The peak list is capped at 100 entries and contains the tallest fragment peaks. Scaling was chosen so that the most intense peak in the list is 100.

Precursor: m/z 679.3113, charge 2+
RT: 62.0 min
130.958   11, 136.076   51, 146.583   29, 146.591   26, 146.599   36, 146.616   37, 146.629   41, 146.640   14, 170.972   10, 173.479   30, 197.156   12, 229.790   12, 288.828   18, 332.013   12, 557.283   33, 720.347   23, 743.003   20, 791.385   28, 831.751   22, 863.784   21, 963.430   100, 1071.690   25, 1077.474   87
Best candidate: RVWDYAGDNYV
How sure: near certain, 99%
Competing matches: none in contention
Calculated monoisotopic mass: 1356.6099 Da
Error: -1.3 ppm
Intensity explained: 46%
Backbone bonds with an ion: 5 of 10
Protein match: BRCA1-associated protein (BRAP, Q7Z569)
Position in protein: 364-374
Taxon: Homo sapiens
Measured neutral mass: 1356.608 Da
Order not shown by the fragments: R1-D4, G7-D8, Y10-V11
What each peak is:
Y immonium: 136.08
b4: 557.28
b5: 720.35
b6: 791.39
b8: 963.43
b9: 1077.47

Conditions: Organism of origin: Homo sapiens. Experimental condition: run type: fraction series; strain: SK-N-MC expressing HLA-A*02:01; material: cells; health: Ewing sarcoma; treatment: untreated; extract: HLA class I peptides (bb7.2 immunoprecipitation); fraction: 9. The samples were not digested with a protease. The instrument in this experiment was Orbitrap Fusion.